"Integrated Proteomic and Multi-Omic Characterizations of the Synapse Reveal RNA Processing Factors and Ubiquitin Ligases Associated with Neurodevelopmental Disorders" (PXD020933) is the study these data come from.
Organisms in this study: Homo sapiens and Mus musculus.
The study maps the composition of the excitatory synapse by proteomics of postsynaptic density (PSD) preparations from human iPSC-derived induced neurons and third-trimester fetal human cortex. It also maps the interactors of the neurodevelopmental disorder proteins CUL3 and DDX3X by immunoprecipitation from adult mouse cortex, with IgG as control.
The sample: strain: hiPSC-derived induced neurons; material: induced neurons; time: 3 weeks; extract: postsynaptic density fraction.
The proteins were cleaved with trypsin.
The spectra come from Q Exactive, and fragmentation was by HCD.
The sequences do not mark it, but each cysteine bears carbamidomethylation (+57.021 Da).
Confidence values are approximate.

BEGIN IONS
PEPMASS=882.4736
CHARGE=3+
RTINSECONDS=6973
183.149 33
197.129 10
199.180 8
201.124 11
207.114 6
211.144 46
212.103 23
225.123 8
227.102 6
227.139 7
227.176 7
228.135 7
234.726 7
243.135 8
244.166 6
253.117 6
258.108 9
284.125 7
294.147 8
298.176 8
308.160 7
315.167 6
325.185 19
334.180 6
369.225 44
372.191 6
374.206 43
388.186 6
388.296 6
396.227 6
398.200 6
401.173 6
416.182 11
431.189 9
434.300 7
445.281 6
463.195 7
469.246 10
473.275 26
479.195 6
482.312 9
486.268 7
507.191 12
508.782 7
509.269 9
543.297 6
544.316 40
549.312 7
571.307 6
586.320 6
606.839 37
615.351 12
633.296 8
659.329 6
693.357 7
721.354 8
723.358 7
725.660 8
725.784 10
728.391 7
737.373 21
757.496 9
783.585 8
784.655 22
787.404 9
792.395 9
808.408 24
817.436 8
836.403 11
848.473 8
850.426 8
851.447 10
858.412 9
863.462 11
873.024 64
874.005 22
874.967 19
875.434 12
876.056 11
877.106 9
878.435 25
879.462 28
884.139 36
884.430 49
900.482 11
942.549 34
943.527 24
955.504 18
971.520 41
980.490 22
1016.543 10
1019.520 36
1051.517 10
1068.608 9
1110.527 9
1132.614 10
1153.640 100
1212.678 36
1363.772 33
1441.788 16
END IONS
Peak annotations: 294.147 (y2); 721.354 (y6); 792.395 (y7); 1019.520 (y10); 1132.614 (y11); 211.144 (b2); 374.206 (b3); 473.275 (b4); 544.316 (b5); 615.351 (b6); 787.404 (b8); 900.482 (b9); 971.520 (b10); 253.117 (y4-17(2+)); 586.320 (y5-64); 633.296 (y5-17); 728.391 (y7-64); 388.186 (y7-17(2+)); 1068.608 (y11-64); 183.149 (a2); 445.281 (a4); 943.527 (a10); 228.135 (IGG internal); 325.185 (PIN internal); 396.227 (APIN internal); 543.297 (PINAF internal)
Leading candidate: [Delta:H(2)C(2)]-LAYVAAGDLAPINAFIGGLAAQEVM[Oxidation]K
How sure: high
Other possibilities: none in contention
Mods: an acetaldehyde adduct on the N-terminus and oxidation on M25
Theoretical neutral mass: 2644.3935 Da
Error: +2.1 ppm
Intensity explained: 28%
Residues whose order the peaks leave open: L1-A2, G7-D8, P11-F15, G17-L19, A21-V24, M25-K26